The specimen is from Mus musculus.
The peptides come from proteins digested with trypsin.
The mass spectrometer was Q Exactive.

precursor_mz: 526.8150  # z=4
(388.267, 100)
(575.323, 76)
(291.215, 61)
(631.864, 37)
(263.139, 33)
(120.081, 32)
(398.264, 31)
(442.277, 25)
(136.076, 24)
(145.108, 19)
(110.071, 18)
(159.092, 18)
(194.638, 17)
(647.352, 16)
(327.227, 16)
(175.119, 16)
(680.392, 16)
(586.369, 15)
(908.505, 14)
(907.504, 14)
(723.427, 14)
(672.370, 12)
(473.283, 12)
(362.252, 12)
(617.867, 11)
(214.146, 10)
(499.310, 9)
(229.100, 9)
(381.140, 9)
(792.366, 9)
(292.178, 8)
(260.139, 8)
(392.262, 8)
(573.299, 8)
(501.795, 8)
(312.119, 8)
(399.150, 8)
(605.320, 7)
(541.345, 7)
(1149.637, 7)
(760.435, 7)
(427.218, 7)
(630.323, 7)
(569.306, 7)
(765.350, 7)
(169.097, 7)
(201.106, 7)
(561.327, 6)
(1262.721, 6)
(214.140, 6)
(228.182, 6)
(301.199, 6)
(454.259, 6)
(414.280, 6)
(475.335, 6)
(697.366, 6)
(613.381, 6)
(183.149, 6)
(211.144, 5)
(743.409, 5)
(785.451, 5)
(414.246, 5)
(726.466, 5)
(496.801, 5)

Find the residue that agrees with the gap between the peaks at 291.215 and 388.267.
That is a gap of 97.052, so it matches proline (P) (residue mass 97.053).

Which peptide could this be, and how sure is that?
{"(itraq4)-SVAAIHPSLEIPMLIPK(itraq4)": 0.99}

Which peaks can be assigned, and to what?
110.07 Imm-H | 145.11 cleaved tag | 183.15 internal IP-CO | 194.64 y2(2+) | 201.11 internal PM-CO | 211.14 internal IP | 229.10 internal PM | 291.22 y1 | 388.27 y2 | 427.22 internal PSLE | 454.26 b8(2+) | 473.28 b4 | 501.80 b9-H2O(2+) | 575.32 b10(2+) | 586.37 b5 | 631.86 b11(2+) | 680.39 b12(2+) | 723.43 b6 | 907.50 b8 | 908.51 b8 M+1 | 1149.64 b10 | 1262.72 b11